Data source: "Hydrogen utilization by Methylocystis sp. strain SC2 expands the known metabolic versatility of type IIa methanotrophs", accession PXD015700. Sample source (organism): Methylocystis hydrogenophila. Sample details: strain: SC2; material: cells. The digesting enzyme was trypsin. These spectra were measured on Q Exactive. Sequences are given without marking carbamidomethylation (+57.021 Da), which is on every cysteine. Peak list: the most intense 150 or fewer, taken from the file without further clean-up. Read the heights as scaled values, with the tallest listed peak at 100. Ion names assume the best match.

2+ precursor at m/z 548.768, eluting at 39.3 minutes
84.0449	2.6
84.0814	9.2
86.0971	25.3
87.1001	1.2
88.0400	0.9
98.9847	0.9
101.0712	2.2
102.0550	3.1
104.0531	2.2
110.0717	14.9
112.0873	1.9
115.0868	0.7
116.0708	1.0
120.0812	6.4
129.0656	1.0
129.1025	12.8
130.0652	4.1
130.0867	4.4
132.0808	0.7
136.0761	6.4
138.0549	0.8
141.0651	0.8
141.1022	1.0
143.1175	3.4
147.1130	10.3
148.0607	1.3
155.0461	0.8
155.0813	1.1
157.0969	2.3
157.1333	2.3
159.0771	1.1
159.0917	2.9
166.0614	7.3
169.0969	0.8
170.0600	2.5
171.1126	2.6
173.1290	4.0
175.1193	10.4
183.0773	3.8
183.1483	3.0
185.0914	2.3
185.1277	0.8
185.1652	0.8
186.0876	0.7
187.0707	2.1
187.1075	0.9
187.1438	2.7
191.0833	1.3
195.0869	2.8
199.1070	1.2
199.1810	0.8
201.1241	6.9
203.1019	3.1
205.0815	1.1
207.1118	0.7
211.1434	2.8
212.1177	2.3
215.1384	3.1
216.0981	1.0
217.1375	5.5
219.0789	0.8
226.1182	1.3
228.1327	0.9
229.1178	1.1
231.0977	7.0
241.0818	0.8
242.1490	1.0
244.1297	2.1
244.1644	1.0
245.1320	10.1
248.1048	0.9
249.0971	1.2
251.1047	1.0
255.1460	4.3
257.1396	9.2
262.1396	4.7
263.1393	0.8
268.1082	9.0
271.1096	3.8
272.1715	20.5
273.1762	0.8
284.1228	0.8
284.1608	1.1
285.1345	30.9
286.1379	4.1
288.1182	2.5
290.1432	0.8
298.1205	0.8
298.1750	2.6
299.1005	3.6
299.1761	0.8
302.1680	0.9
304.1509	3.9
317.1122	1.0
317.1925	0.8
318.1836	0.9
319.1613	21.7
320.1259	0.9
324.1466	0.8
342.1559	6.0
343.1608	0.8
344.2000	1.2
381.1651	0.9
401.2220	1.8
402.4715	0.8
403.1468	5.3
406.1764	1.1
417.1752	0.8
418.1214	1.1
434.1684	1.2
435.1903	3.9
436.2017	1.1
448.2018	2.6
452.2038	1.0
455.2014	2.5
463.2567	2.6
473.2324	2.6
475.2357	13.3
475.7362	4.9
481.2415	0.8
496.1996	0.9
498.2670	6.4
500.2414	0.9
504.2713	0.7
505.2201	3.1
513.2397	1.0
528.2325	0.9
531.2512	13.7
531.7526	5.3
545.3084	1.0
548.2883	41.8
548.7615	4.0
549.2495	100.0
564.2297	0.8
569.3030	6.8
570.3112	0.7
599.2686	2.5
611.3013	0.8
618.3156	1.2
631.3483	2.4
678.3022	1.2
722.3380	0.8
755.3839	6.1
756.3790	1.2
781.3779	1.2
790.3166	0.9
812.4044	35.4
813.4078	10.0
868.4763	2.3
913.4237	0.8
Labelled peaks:
| m/z | ion |
|---|---|
| 175.1193 | y1+ |
| 272.1715 | y2+ |
| 498.2670 | y4+ |
| 569.3030 | y5+ |
| 755.3839 | y6+ |
| 812.4044 | y7+ |
| 475.2357 | y8++ |
| 285.1345 | b2+ |
| 342.1559 | b3+ |
| 528.2325 | b4+ |
| 599.2686 | b5+ |
| 255.1460 | y2-NH3+ |
| 481.2415 | y4-NH3+ |
| 324.1466 | b3-H2O+ |
| 257.1396 | a2+ |
| 500.2414 | a4+ |
| 381.1651 | internal HGW |
| 452.2038 | internal HGWA |
| 84.0449 | imm. E-H2O |
| 102.0550 | imm. E |
| 110.0717 | imm. H |
| 112.0873 | imm. R-NH3 |
| 120.0812 | imm. F |
| 159.0917 | imm. W |
| 273.1762 | y2+ 13C |
| 286.1379 | b2+ 13C |
| 343.1608 | b3+ 13C |
| 475.7362 | y8++ 13C |
| 570.3112 | y5+ 13C |
| 813.4078 | y7+ 13C |
Proposed sequence: FHGWAPEPR
Confidence: confident
Modifications: none | Calculated monoisotopic mass: 1095.5250 Da | Backbone bonds with an ion: 7 of 8 | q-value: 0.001 | Precursor neutral mass: 1095.521 Da